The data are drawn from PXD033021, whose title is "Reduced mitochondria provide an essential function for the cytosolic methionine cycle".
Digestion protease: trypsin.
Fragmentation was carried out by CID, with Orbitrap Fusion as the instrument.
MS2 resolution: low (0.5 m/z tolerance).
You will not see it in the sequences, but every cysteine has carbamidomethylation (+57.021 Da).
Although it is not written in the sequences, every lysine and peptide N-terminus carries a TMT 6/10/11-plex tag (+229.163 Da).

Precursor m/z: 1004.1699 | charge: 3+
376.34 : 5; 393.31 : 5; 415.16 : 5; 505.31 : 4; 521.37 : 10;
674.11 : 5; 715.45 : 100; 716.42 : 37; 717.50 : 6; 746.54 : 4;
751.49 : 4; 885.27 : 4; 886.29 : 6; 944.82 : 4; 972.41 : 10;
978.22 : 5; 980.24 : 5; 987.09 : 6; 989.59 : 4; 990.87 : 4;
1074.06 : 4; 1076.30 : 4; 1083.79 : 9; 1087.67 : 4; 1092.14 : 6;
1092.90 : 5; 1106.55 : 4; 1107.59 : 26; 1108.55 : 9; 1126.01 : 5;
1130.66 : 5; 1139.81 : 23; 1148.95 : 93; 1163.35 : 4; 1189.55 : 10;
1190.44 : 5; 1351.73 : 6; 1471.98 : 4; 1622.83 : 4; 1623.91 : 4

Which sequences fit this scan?
YQPDGTSEPFSALGDEDSGIPLEK
Confidence: 99%

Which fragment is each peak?
  376.34 y1+
  393.31 b1+
  505.31 y2+
  521.37 b2+
  715.45 y4+
  716.42 y4+ 13C
  746.54 b12-H2O++
  751.49 y12++
  1087.67 y8+
  1092.14 b19++
  1107.59 b8+
  1108.55 b8+ 13C
  1130.66 y20-H2O++
  1139.81 y20++ or b20-H2O++
  1148.95 b20++
  1351.73 b10+
  1622.83 b13+
  1623.91 b13+ 13C

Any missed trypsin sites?
There are none.

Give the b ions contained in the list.
b1, b2, b8, b10, b13, b19 and b20.

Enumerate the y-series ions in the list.
y1, y2, y4, y8 and y12.

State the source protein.
Appr-1-p processing protein (PAPYR_5626, A0ABQ8UHE7), residues 241 to 264.